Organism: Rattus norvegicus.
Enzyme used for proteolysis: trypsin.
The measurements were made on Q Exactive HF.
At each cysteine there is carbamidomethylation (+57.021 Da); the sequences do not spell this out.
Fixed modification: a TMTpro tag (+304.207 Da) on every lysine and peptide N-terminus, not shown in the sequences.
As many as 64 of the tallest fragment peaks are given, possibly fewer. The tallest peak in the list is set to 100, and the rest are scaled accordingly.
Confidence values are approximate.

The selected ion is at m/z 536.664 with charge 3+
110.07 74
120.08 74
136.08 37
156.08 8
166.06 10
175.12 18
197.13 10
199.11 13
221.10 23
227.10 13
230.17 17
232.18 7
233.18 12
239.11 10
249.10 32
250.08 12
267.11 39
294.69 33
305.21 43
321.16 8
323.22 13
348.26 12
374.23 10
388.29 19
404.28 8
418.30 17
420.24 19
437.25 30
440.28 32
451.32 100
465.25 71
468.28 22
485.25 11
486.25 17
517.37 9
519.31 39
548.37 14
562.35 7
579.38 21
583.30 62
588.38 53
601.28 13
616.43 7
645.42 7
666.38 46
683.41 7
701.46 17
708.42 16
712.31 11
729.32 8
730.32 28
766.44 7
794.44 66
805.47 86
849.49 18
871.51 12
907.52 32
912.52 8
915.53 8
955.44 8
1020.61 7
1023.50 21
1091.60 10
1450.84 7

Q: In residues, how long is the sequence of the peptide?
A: 8 residues in total.

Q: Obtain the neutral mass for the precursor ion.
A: Computed: 1606.970 Da. Method: (m/z − 1.00728) × 3.

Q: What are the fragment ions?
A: 451.32 y1, 588.38 y2, 294.69 y2++, 701.46 y3, 420.24 b1, 519.31 b2, 666.38 b3, 794.44 b4, 907.52 b5, 1020.61 b6, 766.44 a4, 110.07 imm(H), 120.08 imm(F), 305.21 cleaved tag

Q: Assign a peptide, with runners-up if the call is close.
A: DVFQLIHK - 99%

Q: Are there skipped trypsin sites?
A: No site was missed.

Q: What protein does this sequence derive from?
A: Vacuolar protein sorting-associated protein 41 homolog (Vps41, A0A8I5ZWM9), residues 554 to 561 (shared; other genes: 1).